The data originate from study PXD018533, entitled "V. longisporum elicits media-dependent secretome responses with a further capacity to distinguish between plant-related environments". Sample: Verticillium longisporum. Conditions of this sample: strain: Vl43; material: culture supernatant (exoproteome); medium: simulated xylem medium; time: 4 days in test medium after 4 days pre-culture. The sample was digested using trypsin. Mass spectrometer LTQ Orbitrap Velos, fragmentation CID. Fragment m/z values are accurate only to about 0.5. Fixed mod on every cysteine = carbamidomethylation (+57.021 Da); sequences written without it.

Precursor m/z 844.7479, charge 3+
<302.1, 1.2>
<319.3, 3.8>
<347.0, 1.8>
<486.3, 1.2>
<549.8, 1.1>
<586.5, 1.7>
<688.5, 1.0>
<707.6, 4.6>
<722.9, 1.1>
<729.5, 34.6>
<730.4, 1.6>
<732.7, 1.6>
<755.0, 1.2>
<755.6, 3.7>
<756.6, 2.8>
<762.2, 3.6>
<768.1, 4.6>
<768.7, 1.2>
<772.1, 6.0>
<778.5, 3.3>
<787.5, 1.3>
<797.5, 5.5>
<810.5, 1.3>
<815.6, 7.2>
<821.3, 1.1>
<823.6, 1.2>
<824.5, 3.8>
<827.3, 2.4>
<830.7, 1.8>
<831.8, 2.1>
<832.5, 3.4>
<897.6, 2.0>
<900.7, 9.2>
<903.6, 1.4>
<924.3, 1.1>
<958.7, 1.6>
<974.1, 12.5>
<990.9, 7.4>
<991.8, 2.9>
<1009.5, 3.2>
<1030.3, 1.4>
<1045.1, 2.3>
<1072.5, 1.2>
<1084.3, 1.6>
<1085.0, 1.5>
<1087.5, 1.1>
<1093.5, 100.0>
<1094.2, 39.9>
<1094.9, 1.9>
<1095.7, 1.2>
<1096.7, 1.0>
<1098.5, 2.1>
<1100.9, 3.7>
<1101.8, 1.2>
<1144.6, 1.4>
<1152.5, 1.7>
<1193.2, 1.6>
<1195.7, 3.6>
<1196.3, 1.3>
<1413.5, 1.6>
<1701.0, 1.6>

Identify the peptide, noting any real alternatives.
1. AAGFPAAFVASEPFASSNPNIHSSR | confident, 99%

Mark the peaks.
319.3	a4
707.6	y13^2+
729.5	y21^3+
772.1	y14^2+
778.5	y22^3+
797.5	y23^3+
832.5	b9
900.7	y17^2+
974.1	y18^2+
1009.5	y19^2+
1045.1	y20^2+
1093.5	y21^2+
1098.5	y10
1195.7	y23^2+

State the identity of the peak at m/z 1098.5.
At m/z 1098.5: y10, corresponding to the last 10 residues (SSNPNIHSSR), charge 1+.

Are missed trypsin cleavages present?
Count: 0.